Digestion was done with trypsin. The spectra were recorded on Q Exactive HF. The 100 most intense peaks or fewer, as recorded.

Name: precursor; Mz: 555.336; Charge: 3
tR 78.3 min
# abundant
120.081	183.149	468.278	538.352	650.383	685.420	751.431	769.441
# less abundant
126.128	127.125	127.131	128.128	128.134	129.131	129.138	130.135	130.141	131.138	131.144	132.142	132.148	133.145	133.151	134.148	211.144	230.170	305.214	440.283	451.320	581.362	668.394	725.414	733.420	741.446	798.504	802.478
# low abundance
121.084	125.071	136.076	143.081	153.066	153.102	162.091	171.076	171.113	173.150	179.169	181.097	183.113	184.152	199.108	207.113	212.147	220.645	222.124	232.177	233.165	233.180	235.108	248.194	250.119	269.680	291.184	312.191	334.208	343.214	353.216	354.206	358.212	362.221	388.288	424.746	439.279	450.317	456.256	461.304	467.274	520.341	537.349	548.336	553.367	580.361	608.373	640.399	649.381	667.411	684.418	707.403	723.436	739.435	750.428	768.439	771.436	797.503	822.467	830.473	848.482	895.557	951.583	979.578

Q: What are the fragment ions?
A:
685.42 → y3+
751.43 → b4-H2O+
538.35 → y2+
769.44 → b4+
120.08 → immonium F
468.28 → b1+
183.15 → int. PI-CO
650.38 → b3-H2O+
668.39 → b3+
451.32 → y1+
581.36 → b2+
133.15 → reporter
133.15 → reporter
127.13 → reporter
128.13 → reporter
132.15 → reporter
130.14 → reporter
134.15 → reporter
132.14 → reporter
127.13 → reporter
126.13 → reporter
131.14 → reporter
130.14 → reporter
131.14 → reporter
128.13 → reporter
129.13 → reporter
129.14 → reporter
211.14 → int. PI
741.45 → a4+
798.50 → y4+
440.28 → a1+
305.21 → tag ion
979.58 → b6+
895.56 → y5+
667.41 → y3-H2O+
207.11 → int. FS-CO
640.40 → a3+
951.58 → a6+
553.37 → a2+
136.08 → immonium Y
184.15 → int. PI-CO iso1
520.34 → y2-H2O+
235.11 → int. FS
121.08 → immonium F iso1
848.48 → b5-H2O+
358.21 → int. PIF
171.11 → int. TP-CO
199.11 → int. TP
269.68 → y2++
334.21 → y3-H2O++
181.10 → int. TP-H2O
439.28 → y5-H2O++
343.21 → y3++
312.19 → int. TPI
212.15 → int. PI iso1

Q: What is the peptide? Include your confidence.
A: [+304.2071]-YLSTPIFSK[+304.2071] - 99%